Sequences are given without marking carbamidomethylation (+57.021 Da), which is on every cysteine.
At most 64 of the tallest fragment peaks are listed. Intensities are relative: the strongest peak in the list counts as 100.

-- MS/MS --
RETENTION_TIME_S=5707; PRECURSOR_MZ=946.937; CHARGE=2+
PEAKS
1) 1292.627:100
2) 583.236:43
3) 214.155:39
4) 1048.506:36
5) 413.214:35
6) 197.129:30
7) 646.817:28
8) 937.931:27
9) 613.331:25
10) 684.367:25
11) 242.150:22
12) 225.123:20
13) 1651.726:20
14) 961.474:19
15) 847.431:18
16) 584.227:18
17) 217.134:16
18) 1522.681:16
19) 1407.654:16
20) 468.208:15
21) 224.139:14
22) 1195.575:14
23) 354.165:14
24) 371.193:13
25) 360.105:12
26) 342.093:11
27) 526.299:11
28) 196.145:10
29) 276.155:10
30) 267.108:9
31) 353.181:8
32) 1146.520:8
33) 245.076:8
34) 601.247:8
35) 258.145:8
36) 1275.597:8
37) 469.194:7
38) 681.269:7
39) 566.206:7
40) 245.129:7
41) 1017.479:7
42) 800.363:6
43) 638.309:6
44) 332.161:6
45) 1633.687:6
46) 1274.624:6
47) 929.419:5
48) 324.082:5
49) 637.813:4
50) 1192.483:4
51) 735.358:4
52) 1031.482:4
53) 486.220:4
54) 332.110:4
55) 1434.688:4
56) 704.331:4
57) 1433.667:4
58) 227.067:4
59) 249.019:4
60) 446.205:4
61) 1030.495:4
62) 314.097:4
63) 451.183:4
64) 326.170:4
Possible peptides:
- QLEDDPFSNYASLHEK (confidence 99%)
Mods: none; Elemental formula: C83H121N21O30; Calculated mass: 1891.8588 Da; Backbone bonds with an ion: 13 of 15; Protein: Small ribosomal subunit protein bS1 (rpsA, Q9HZ71); Protein positions: 435-450; Protein's organism: Pseudomonas aeruginosa; Order not fixed by the main ion series: Q1-L2, E15-K16
Annotation: 214.155 is a2; 217.134 is int. PF-CO; 224.139 is b2-H2O; 225.123 is b2-NH3; 227.067 is int. ED-H2O; 242.150 is b2; 245.076 is int. ED; 245.129 is int. PF; 258.145 is y2-H2O; 267.108 is int. HE; 276.155 is y2; 332.161 is int. PFS; 342.093 is int. EDD-H2O; 353.181 is b3-H2O; 354.165 is b3-NH3; 360.105 is int. EDD; 371.193 is b3; 413.214 is y3; 446.205 is int. PFSN; 468.208 is b4-H2O; 469.194 is b4-NH3; 486.220 is b4; 526.299 is y4; 583.236 is b5-H2O; 601.247 is b5; 613.331 is y5; 637.813 is y11-H2O 2+; 638.309 is y11-NH3 2+; 646.817 is y11 2+; 681.269 is b6-NH3; 684.367 is y6; 704.331 is y12 2+; 800.363 is b14-H2O 2+; 847.431 is y7; 937.931 is p-H2O 2+; 961.474 is y8; 1030.495 is y9-H2O; 1031.482 is y9-NH3; 1048.506 is y9; 1192.483 is b10-NH3; 1195.575 is y10; 1274.624 is y11-H2O; 1275.597 is y11-NH3; 1292.627 is y11; 1407.654 is y12; 1522.681 is y13; 1651.726 is y14

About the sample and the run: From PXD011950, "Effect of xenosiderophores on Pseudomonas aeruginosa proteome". Derived from Pseudomonas aeruginosa PAO1. Sample conditions: strain: PAO1; material: cell lysate; medium: iron-starvation medium. Cleavage enzyme: trypsin. Instrument of acquisition: Q Exactive.